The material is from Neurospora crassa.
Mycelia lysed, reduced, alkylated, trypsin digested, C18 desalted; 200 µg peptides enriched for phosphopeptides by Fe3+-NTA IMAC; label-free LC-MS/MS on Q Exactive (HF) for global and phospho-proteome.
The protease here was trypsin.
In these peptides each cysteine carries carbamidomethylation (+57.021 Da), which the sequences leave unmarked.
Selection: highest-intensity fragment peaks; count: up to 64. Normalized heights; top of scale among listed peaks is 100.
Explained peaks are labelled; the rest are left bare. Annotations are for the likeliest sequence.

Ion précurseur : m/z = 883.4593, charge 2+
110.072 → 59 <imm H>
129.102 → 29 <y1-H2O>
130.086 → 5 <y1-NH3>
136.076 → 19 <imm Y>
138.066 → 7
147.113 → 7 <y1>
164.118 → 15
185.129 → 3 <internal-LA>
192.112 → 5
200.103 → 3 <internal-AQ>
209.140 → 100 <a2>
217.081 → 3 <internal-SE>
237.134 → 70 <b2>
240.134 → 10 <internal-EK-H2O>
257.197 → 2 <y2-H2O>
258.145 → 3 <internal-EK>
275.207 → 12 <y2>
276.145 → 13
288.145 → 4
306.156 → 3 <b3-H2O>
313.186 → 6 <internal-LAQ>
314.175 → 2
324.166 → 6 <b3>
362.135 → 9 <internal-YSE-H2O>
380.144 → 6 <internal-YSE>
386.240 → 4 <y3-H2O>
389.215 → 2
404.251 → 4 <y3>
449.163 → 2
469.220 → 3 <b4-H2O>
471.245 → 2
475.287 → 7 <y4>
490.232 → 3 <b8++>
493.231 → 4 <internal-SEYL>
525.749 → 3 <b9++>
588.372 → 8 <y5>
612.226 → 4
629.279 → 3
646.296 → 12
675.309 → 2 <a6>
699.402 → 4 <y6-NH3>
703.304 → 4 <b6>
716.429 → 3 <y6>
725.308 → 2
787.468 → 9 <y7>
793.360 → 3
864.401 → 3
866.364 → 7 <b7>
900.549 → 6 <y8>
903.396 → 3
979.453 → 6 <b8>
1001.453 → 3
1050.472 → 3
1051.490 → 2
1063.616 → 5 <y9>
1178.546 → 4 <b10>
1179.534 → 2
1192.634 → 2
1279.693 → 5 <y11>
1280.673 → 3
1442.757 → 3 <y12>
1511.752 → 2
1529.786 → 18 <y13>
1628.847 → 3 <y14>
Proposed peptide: HVSYSEYLAQLAEKK (0.99)
Modified residues: none; Mass error: -0.3 ppm; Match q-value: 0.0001; Taxon: Neurospora crassa; Observed mass: 1764.904 Da; Residues the ladder does not order: S5-E6